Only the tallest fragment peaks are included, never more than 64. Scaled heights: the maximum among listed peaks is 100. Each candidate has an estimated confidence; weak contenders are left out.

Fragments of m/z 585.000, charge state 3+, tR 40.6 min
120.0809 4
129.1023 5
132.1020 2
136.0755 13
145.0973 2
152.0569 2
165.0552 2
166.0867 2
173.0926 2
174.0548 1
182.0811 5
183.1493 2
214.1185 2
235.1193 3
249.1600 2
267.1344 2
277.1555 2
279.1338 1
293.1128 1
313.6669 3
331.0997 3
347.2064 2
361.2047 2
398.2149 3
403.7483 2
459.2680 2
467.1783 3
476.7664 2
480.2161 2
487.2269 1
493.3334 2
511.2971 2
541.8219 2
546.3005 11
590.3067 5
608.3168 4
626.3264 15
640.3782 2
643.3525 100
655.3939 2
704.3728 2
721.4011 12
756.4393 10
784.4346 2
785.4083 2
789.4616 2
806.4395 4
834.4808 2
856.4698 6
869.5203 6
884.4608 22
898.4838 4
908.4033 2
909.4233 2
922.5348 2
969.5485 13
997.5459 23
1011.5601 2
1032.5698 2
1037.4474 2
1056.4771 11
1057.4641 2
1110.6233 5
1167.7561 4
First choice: VNEKHIYLLPSGRIN
Probability correct: 99%
Share of listed intensity explained: 72%; Bonds covered: 8 of 14; Taxon: Homo sapiens; Measured neutral mass: 1751.978 Da; Order taken from the database: V1-N2, E3-H5, G12-N15
Peak annotations:
120.0809 4 none
129.1023 5 none
132.1020 2 none
136.0755 13 imm(Y)
145.0973 2 none
152.0569 2 none
165.0552 2 none
166.0867 2 none
173.0926 2 none
174.0548 1 none
182.0811 5 none
183.1493 2 none
214.1185 2 b2
235.1193 3 none
249.1600 2 internal IY-CO
267.1344 2 none
277.1555 2 internal IY
279.1338 1 none
293.1128 1 none
313.6669 3 y6-NH3²⁺
331.0997 3 none
347.2064 2 none
361.2047 2 b6²⁺
398.2149 3 internal PSGR
403.7483 2 none
459.2680 2 y4
467.1783 3 none
476.7664 2 none
480.2161 2 none
487.2269 1 none
493.3334 2 none
511.2971 2 internal PSGRI
541.8219 2 none
546.3005 11 y5
590.3067 5 b5-H2O
608.3168 4 b5
626.3264 15 y6-NH3
640.3782 2 none
643.3525 100 y6
655.3939 2 none
704.3728 2 b6-NH3
721.4011 12 b6
756.4393 10 y7
784.4346 2 none
785.4083 2 none
789.4616 2 none
806.4395 4 none
834.4808 2 none
856.4698 6 a7
869.5203 6 y8
884.4608 22 b7
898.4838 4 none
908.4033 2 none
909.4233 2 none
922.5348 2 none
969.5485 13 a8
997.5459 23 b8
1011.5601 2 none
1032.5698 2 y9
1037.4474 2 none
1056.4771 11 none
1057.4641 2 none
1110.6233 5 b9
1167.7561 4 none

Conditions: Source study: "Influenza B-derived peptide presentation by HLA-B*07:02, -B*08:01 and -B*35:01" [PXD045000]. The origin of the sample is Homo sapiens. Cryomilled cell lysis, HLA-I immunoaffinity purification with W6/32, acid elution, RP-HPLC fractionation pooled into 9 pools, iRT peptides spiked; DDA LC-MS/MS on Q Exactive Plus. Conditions of this sample: strain: C1R.B*35:01; material: B-lymphoblastoid cells; genotype: transfected with HLA-B*35:01; treatment: uninfected; extract: HLA class I peptides immunopurified with W6/32 antibody; fraction: pool 9. Digestion protocol: none (no protease).